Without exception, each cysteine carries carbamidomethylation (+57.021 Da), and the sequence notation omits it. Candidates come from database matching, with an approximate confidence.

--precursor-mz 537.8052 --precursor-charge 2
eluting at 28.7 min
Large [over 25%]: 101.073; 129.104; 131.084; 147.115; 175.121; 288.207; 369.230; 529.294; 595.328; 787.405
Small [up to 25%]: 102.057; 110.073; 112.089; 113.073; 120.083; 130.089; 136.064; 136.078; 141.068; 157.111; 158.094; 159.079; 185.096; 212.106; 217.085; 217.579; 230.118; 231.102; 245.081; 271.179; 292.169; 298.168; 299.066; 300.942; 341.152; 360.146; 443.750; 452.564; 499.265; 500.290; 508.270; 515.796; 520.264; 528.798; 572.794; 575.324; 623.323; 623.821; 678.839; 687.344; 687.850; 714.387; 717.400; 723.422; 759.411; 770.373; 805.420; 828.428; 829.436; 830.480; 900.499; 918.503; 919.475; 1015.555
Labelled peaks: y(1) +R (175.121) | y(2) +L (288.207) | y(5) +GTE (575.324) | y(7) +TE (805.420) | y(8) +L (918.503) | b(4) (500.290) | b(7) +GTE (787.405) | b(8) +L (900.499) | y(1)-H2O (157.111) | y(1)-NH3 (158.094) | y(2)-NH3 (271.179) | y(6)-NH3 (687.344) | b(7)-NH3 (770.373) | a(7) (759.411) | p-H2O(2+) (528.798) | p-NH3(2+) (529.294) | Imm-E (102.057) | Imm-R-NH3 (112.089)
Best match: RLTEGTELR, probability 99%
Modified residues: none; Monoisotopic mass: 1073.5829 Da; Mass error: +12.0 ppm; Explained intensity: 36%; Source protein: Triosephosphate isomerase (tpiA, A0A1D2K0X9); Location: 52-60; Protein's organism: Brochothrix thermosphacta; Termini: one end was not made by the enzyme; Stretches of unproven order: T3-E4, G5-E7

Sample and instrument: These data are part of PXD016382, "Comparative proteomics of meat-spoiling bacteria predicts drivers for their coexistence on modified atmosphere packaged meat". The sample: material: bacterial cells; medium: meat simulation medium; time: exponential growth phase. Digestion: trypsin. Acquisition details: instrument Q Exactive HF-X, fragmentation HCD.